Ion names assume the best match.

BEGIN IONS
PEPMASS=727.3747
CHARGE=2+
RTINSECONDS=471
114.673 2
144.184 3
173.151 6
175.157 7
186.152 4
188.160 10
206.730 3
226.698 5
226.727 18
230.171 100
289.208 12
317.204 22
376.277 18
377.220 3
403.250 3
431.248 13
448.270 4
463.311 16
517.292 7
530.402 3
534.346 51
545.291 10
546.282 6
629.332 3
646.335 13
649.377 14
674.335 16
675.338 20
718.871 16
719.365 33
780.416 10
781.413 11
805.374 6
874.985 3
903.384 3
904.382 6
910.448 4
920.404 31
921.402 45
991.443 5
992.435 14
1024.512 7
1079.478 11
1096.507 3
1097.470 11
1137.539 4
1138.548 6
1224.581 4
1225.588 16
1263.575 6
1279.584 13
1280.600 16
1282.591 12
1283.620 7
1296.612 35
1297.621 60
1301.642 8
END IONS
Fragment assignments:
376.277,y1
463.311,y2
534.346,y3
649.377,y4
780.416,y5
1137.539,y8
317.204,b1
431.248,b2
545.291,b3
674.335,b4
805.374,b5
920.404,b6
991.443,b7
903.384,b6-NH3
289.208,a1
403.250,a2
517.292,a3
646.335,a4
718.871,precursor-NH3(2+)
230.171,intact tag
Sequences that fit:
- [TMT6plex]-SNNEMDASK[TMT6plex], 99%
Chemical formula: C53[13C]8H102N14[15N]2O22S | Calculated mass: 1452.7284 Da | Explained intensity: 46% | Bonds covered: 8 of 8 | Species: Arabidopsis thaliana | Measured neutral mass: 1452.735 Da

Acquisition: The sample under study is from Arabidopsis thaliana. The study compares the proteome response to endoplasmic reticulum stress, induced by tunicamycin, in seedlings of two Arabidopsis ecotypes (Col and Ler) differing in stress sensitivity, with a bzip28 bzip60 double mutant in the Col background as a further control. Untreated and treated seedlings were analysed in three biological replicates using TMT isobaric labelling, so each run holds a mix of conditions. Conditions of this sample: material: whole seedlings. The enzyme used for digestion was trypsin. Mass spectrometer Q Exactive, fragmentation HCD.